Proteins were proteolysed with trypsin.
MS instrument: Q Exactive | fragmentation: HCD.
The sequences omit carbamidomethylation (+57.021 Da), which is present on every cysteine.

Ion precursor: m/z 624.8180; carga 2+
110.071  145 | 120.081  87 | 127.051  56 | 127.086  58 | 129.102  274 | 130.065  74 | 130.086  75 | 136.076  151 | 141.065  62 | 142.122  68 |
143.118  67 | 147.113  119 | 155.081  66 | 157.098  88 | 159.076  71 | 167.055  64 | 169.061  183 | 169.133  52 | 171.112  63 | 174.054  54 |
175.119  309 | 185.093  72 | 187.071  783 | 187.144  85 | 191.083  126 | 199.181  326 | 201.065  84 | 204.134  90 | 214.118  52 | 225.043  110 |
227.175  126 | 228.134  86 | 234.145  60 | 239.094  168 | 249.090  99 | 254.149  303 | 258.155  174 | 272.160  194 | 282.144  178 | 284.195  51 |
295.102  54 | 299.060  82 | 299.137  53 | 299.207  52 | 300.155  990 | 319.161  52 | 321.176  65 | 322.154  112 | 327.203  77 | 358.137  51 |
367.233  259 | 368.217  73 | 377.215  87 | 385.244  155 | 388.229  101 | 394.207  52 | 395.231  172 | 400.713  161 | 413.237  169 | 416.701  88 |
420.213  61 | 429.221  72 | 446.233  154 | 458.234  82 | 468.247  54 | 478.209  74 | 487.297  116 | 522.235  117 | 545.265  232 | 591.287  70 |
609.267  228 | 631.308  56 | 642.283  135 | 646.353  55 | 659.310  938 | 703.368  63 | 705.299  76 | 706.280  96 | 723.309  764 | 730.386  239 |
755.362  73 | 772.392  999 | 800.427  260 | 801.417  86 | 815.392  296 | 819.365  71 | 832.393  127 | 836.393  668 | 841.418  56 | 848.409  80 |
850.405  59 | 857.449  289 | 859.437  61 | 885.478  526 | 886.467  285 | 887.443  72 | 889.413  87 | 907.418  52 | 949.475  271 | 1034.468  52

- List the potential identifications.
  EGIIINSAEM(+15.99)R (confident)

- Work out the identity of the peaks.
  {"772.392": "y(7)-CH4SO", "300.155": "b(3)", "659.310": "y(6)-CH4SO", "187.071": "b(2)", "723.309": "y(6)", "836.393": "y(7)", "885.478": "y(8)-CH4SO", "175.119": "y(1)", "949.475": "y(8)", "545.265": "y(5)-CH4SO", "609.267": "y(5)", "272.160": "a(3)", "169.061": "b(2)-H2O", "282.144": "b(3)-H2O", "258.155": "y(2)-CH4SO", "395.231": "b(4)-H2O", "413.237": "b(4)", "385.244": "a(4)", "522.235": "y(4)", "322.154": "y(2)", "706.280": "y(6)-NH3", "458.234": "y(4)-CH4SO", "705.299": "y(6)-H2O", "159.076": "a(2)", "819.365": "y(7)-NH3", "284.195": "internal GII"}

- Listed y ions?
  y1, y2, y4, y5, y6, y7 and y8.

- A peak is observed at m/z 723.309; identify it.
  The identity of the m/z 723.309 peak is y(6): the last 6 residues (NSAEMR), charge 1+.

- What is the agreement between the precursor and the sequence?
  Theory gives m/z 624.8163; the error is then +2.8 ppm.